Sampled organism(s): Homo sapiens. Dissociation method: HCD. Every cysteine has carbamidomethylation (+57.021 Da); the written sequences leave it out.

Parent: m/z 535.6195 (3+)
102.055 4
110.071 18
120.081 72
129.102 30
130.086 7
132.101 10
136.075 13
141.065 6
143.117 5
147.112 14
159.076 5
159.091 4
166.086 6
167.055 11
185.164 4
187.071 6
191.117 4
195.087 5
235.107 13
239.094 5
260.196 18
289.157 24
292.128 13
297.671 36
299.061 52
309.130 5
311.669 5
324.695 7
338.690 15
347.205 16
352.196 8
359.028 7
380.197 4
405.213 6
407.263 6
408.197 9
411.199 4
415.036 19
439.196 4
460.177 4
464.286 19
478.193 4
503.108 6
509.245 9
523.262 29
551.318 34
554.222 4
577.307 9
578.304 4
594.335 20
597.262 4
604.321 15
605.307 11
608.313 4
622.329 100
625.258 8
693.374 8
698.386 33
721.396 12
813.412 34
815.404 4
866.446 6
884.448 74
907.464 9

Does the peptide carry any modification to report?
No reportable modification.

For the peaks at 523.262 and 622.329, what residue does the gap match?
The spacing comes out at 99.067. That corresponds to valine (V), residue mass 99.068.

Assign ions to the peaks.
147.112	y(1) +K
260.196	y(2) +L
407.263	y(3) +F
464.286	y(4) +G
551.318	y(5) +S
698.386	y(6) +F
813.412	y(7) +D
884.448	y(8) +A
352.196	b(3) +LTH
523.262	b(5) +GN
622.329	b(6) +V
311.669	b(6)++
721.396	b(7) +V
907.464	b(9) +AD
129.102	y(1)-H2O
130.086	y(1)-NH3
866.446	y(8)-H2O
604.321	b(6)-H2O
605.307	b(6)-NH3
594.335	a(6)
159.076	internal-AD-CO
187.071	internal-AD
195.087	internal-HG
235.107	internal-FS
292.128	internal-FSG
309.130	internal-HGN
405.213	internal-SGFL
408.197	internal-HGNV
439.196	internal-FSGF
110.071	H immonium
120.081	F immonium

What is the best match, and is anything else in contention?
LTHGNVVADFSGFLK
Match confidence: confident

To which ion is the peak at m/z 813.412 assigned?
For m/z 813.412, the assignment is y(7): the last 7 residues (DFSGFLK), charge 1+.

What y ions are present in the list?
y1, y2, y3, y4, y5, y6, y7 and y8.

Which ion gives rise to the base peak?
Assignment for m/z 622.329: b(6), i.e. the first 6 residues (LTHGNV), charge 1+.